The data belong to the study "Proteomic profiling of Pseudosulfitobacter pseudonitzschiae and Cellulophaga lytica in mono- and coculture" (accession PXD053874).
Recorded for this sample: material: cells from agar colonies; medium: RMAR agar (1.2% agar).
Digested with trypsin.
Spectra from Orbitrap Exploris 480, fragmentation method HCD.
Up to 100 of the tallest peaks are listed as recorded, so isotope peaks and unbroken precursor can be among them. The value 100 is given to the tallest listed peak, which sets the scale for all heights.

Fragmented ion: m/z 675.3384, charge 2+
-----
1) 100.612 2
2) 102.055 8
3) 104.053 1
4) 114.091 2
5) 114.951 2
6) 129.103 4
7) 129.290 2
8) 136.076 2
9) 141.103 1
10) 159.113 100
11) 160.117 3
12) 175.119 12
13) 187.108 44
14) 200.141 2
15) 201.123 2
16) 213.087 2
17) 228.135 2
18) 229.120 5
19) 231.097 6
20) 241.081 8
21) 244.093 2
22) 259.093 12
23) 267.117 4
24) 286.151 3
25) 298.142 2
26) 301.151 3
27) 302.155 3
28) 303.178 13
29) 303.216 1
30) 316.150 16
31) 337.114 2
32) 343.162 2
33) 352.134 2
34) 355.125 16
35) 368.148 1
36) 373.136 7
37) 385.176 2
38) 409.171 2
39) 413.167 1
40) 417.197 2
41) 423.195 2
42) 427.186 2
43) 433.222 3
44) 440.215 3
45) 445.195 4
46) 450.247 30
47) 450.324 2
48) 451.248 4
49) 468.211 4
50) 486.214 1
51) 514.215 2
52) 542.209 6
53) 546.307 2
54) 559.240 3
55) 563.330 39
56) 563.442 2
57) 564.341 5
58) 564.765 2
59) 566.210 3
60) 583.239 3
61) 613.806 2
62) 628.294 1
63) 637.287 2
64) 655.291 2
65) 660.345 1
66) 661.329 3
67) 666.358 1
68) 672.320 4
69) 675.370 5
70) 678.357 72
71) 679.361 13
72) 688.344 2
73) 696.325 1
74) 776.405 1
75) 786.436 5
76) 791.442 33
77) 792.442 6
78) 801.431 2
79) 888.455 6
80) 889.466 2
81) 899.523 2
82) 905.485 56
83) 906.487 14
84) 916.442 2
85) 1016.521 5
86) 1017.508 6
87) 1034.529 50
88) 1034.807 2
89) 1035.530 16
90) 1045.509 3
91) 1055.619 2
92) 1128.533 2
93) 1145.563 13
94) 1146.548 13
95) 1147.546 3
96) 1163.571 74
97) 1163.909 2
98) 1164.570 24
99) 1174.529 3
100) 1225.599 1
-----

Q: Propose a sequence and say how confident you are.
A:
* SVEENLDLFQR (confidence 99%)

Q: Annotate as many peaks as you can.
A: Imm-E (102.055); a2 (159.113); a2+i (160.117); y1 (175.119); b2 (187.108); internal NL-CO (200.141); internal VE-CO (201.123); internal NL (228.135); internal VE (229.120); internal EE-CO (231.097); internal EE-H2O (241.081); internal EN (244.093); internal EE (259.093); y2-NH3 (286.151); b3-H2O (298.142); y2 (303.178); b3 (316.150); internal NLD (343.162); internal EEN-H2O (355.125); internal EEN (373.136); a4 (417.197); b4-H2O (427.186); y3-NH3 (433.222); b4 (445.195); y3 (450.247); y3+i (451.248); b5-NH3 (542.209); y4-NH3 (546.307); b5 (559.240); y4 (563.330); b6-NH3 (655.291); y5-H2O (660.345); y5-NH3 (661.329); b6 (672.320); y5 (678.357); y5+i (679.361); y6 (791.442); y6+i (792.442); y7-NH3 (888.455); y7-NH3+i (889.466); y7 (905.485); y7+i (906.487); y8-H2O (1016.521); y8-NH3 (1017.508); y8 (1034.529); y8+i (1035.530); y9-H2O (1145.563); y9-NH3 (1146.548); y9-NH3+i (1147.546); y9 (1163.571); y9+i (1164.570)